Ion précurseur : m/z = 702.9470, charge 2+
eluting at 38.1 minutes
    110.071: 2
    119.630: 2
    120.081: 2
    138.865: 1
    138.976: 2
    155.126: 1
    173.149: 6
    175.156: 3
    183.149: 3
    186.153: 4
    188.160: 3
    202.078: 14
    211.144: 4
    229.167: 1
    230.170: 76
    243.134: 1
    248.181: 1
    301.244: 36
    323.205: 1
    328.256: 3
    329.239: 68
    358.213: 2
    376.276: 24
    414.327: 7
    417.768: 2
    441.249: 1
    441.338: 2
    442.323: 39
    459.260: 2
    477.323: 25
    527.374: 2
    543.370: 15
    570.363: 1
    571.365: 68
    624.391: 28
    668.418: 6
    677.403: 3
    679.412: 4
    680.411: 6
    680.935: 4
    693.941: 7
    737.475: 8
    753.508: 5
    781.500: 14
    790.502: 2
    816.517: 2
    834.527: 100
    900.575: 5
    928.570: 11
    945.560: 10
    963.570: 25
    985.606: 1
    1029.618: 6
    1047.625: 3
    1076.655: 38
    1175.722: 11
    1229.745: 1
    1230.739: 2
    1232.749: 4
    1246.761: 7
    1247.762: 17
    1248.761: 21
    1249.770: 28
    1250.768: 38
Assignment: (+229.16)-VIEPLFTK(+229.16)
Confidence in the match: high
Monoisotopic mass: 1403.8794 Da; Error: +0.0 ppm; Intensity explained: 76%; Cleavages seen: 7 of 7; Residues whose order the peaks leave open: none
Annotated peaks:
120.081: imm F
183.149: int(PL-CO)
211.144: int(PL)
230.170: cleaved tag
243.134: int(IE)
301.244: a1
329.239: b1
358.213: int(PLF)
376.276: y1
414.327: a2
417.768: y5 2+
442.323: b2
459.260: int(PLFT)
477.323: y2
543.370: a3
571.365: b3
624.391: y3
668.418: b4
693.941: parent-H2O 2+
737.475: y4
753.508: a5
781.500: b5
816.517: y5-H2O
834.527: y5
900.575: a6
928.570: b6
945.560: y6-H2O
963.570: y6
1029.618: b7
1076.655: y7

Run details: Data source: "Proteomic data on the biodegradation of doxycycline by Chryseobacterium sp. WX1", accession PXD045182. organism=Chryseobacterium sp. P567. Sample conditions: strain: WX1; material: cells; time: 24 h; medium: doxycycline degradation medium. Digestion was done with trypsin. Mass spectrometer: Orbitrap Exploris 480. Fragmentation method: HCD.